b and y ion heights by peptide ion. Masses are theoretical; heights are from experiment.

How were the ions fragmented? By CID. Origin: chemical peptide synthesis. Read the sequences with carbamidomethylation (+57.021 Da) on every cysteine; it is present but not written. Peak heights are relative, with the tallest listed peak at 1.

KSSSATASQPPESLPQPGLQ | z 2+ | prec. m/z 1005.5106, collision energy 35
-----
414.235   0.32 [y4]
542.293   0.01 [y5]
562.283   0.02 [b6]
633.320   0.07 [b7]
639.346   0.29 [y6]
720.352   0.04 [b8]
752.430   0.06 [y7]
798.897   0.03 [b16^2+]
839.462   0.04 [y8]
847.423   0.02 [b17^2+]
848.411   0.85 [b9]
875.934   0.04 [b18^2+]
932.476   0.43 [b19^2+]
945.464   0.04 [b10]
968.505   0.02 [y9]
1065.557   0.05 [y10]
1162.610   1.00 [y11]
1171.559   0.07 [b12]
1258.591   0.07 [b13]
1290.669   0.06 [y12]
1371.675   0.51 [b14]
1377.701   0.07 [y13]
1448.738   0.03 [y14]
1468.728   0.02 [b15]
1549.786   0.02 [y15]
1596.786   0.43 [b16]
1620.823   0.01 [y16]
-----

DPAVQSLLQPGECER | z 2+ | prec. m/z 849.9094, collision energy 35
-----
284.124   0.02 [b3]
383.193   0.04 [b4]
464.192   0.03 [y3]
511.251   0.03 [b5]
598.283   0.02 [b6]
650.256   0.03 [y5]
658.817   0.01 [y11^2+]
708.351   0.01 [y12^2+]
711.367   0.15 [b7]
747.309   1.00 [y6]
792.396   0.03 [y14^2+]
824.451   0.37 [b8]
875.368   0.28 [y7]
952.510   0.66 [b9]
988.452   0.18 [y8]
1049.563   0.01 [b10]
1101.536   0.04 [y9]
1188.568   0.09 [y10]
1235.627   0.03 [b12]
1316.626   0.10 [y11]
1524.700   0.01 [b14]
-----

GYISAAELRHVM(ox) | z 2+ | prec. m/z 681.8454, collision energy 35
-----
221.092   0.04 [b2]
265.122   0.07 [y2]
334.176   0.05 [b3]
400.708   0.03 [y6^2+]
402.181   0.09 [y3]
421.208   0.04 [b4]
436.226   0.04 [y7^2+]
471.745   0.07 [y8^2+]
481.259   0.03 [b9^2+]
492.245   0.04 [b5]
515.261   0.34 [y9^2+]
549.788   0.70 [b10^2+]
558.282   0.24 [y4]
563.282   0.08 [b6]
571.803   0.30 [y10^2+]
599.322   1.00 [b11^2+]
653.335   0.11 [y11^2+]
671.366   0.14 [y5]
692.325   0.03 [b7]
800.408   0.30 [y6]
805.409   0.04 [b8]
871.445   0.45 [y7]
942.483   0.21 [y8]
961.510   0.28 [b9]
1029.515   0.36 [y9]
1098.569   0.27 [b10]
1142.599   0.03 [y10]
1197.637   0.08 [b11]
-----